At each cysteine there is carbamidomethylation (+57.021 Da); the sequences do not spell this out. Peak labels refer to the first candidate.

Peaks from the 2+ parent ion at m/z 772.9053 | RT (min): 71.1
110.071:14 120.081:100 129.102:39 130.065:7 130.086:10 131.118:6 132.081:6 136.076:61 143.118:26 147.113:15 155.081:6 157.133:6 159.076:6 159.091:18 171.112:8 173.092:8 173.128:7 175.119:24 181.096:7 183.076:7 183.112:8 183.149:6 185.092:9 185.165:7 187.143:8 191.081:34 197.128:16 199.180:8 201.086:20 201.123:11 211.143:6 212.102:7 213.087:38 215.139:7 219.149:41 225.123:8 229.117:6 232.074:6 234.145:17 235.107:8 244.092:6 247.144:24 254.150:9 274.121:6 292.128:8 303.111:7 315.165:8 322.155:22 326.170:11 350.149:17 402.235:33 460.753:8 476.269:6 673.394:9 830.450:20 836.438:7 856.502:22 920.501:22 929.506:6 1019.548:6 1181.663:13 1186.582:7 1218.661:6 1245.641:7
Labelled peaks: 120.081 immonium F, 136.076 immonium Y, 219.149 a2, 129.102 y1-H2O, 402.235 y4, 247.144 b2, 147.113 y1, 201.123 y2-NH3, 130.086 y1-NH3, 673.394 y7, 836.438 y8
Possible peptides:
- FVLSDFYSALPSAK | strong
Modified residues: none
Molecular formula: C74H109N15O21
Monoisotopic mass: 1543.7922 Da
Mass error: +2.5 ppm
Share of listed intensity explained: 37%
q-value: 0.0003
Taxon: Phaeodactylum tricornutum
Neutral mass: 1543.796 Da
Order not shown by the fragments: F1-V2, L3-F6, S8-L10, P11-A13

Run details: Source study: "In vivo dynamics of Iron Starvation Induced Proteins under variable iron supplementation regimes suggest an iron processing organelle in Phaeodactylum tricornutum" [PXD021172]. Species sampled: Phaeodactylum tricornutum. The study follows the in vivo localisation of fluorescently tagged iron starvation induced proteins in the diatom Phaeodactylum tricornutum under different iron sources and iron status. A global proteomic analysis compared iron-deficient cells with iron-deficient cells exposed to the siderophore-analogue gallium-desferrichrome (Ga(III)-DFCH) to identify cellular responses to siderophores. The sample: material: cells. The digestion used trypsin. Instrument used: Q Exactive Plus.